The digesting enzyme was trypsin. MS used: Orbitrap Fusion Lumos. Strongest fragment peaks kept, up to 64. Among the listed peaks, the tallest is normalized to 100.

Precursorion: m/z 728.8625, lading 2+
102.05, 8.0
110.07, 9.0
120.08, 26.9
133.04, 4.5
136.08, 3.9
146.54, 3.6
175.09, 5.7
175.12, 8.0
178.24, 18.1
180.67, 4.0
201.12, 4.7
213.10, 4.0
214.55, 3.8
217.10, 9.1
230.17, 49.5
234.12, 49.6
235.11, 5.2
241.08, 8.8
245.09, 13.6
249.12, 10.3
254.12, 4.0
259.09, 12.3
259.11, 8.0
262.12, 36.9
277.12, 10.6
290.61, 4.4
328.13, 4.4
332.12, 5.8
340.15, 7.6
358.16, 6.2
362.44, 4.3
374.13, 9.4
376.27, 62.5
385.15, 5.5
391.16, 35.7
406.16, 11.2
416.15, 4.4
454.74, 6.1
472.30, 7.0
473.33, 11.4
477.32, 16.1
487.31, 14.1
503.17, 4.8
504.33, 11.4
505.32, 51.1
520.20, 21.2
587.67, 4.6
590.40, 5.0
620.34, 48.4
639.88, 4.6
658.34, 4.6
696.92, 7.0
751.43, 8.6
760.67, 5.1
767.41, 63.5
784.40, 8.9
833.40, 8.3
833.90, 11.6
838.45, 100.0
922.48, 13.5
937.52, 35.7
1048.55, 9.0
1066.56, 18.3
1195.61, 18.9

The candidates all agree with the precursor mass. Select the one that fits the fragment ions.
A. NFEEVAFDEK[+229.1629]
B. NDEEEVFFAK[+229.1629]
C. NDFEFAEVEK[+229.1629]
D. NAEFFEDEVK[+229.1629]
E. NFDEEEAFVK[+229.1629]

A = NFEEVAFDEK[+229.1629].

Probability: 99%
Ions assigned: {"102.05": "immonium E", "120.08": "immonium F", "230.17": "whole tag", "234.12": "a2", "241.08": "EE-H2O internal", "245.09": "b2-NH3", "249.12": "FE-CO internal", "259.09": "EE internal", "259.11": "FE-H2O internal", "262.12": "b2", "277.12": "FE internal", "340.15": "EEV-H2O internal", "358.16": "EEV internal", "374.13": "b3-NH3", "376.27": "y1", "391.16": "b3", "406.16": "FEE internal", "487.31": "y2-H2O", "503.17": "b4-NH3", "505.32": "y2", "520.20": "b4", "620.34": "y3", "767.41": "y4", "838.45": "y5", "937.52": "y6", "1048.55": "y7-H2O", "1066.56": "y7", "1195.61": "y8"}